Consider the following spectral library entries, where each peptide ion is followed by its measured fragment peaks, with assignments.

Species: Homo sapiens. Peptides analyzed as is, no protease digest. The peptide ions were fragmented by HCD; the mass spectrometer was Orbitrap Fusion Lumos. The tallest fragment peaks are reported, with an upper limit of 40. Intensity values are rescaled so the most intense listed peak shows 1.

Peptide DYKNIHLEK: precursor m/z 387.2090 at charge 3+
110.071 0.63 <imm. H>
129.102 1.00 <y(1)-H2O>
130.086 0.18 <y(1)-NH3>
132.102 0.14
136.076 0.61 <imm. Y>
147.113 0.22 <y(1)>
155.093 0.12
200.140 0.08
223.156 0.07 <IH-CO internal>
240.134 0.10
249.098 0.11
251.103 0.69 <a(2)>
251.150 0.20 <IH internal>
258.145 0.18 <y(2)-H2O>
263.653 0.09 <y(4) 2+>
266.125 0.28
276.155 0.13 <y(2)>
334.192 0.07
348.866 0.25 <y(8) 3+>
365.193 0.13 <NIH internal>
371.886 0.11
372.195 0.07
377.217 0.09 <y(6) 2+>
389.240 0.19 <y(3)>
399.734 0.07
411.178 0.15
429.188 0.11
432.751 0.10 <y(7)-NH3 2+>
441.264 0.21 <y(7) 2+>
455.250 0.09
478.279 0.07 <NIHL internal>
493.288 0.11 <KNIH internal>
514.780 0.08
521.236 0.09 <b(4)>
526.299 0.25 <y(4)>
607.321 0.07
634.320 0.07 <b(5)>
639.384 0.09 <y(5)>
735.417 0.07 <y(6)-H2O>
753.426 0.26 <y(6)>
Reliability: 99%

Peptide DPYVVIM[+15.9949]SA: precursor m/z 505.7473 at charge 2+
120.081 0.23
129.102 0.14
132.102 0.08
133.086 0.07
136.076 0.50 <imm. Y>
159.076 0.27 <y(2)-H2O>
177.087 0.64 <y(2)>
181.096 0.07
185.092 0.31 <a(2)>
185.164 0.08
187.071 0.08
201.123 0.12
213.087 0.25 <b(2)>
215.139 0.08
229.118 0.08
229.155 0.09
235.108 0.08
261.124 0.20 <PY internal>
263.139 0.07 <YV internal>
299.061 0.08
306.112 0.29 <y(3)-H2O>
324.122 0.15 <y(3)>
358.140 0.09 <b(3)-H2O>
360.192 0.29 <PYV internal>
362.208 0.14 <YVV internal>
376.150 0.50 <b(3)>
419.195 0.12 <y(4)-H2O>
447.225 0.18 <a(4)>
448.779 0.09
459.261 0.16 <PYVV internal>
469.293 0.11
475.220 0.57 <b(4)>
518.264 0.08 <y(5)-H2O>
546.292 0.09 <a(5)>
572.345 0.10 <PYVVI internal>
574.288 1.00 <b(5)>
668.354 0.11
687.372 0.72 <b(6)>
734.407 0.07 <y(7)-CH4SO>
834.405 0.10 <b(7)>
Reliability: 99%

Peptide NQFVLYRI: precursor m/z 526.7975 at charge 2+
120.081 0.15 <imm. F>
129.102 0.06
132.077 0.21
132.102 0.08 <y(1)>
136.076 0.11 <imm. Y>
184.073 0.45
186.124 0.05
187.108 0.06
187.144 0.04
201.124 0.04
209.056 0.06
226.082 0.21 <b(2)-NH3>
243.109 0.38 <b(2)>
245.186 0.05
288.204 0.04 <y(2)>
327.146 0.04
353.658 0.04
356.123 0.08
373.150 0.07 <b(3)-NH3>
386.171 0.05
390.177 0.14 <b(3)>
395.175 0.11
451.267 0.21 <y(3)>
460.769 0.05
465.164 0.08
509.281 0.06
509.775 0.10
550.256 0.04
550.335 0.05
564.351 0.50 <y(4)>
578.248 0.11
663.420 0.52 <y(5)>
697.403 0.10
706.307 0.07
789.345 0.15
807.357 0.08
810.488 1.00 <y(6)>
838.440 0.04
921.520 0.05 <y(7)-NH3>
948.533 0.12
Reliability: 99%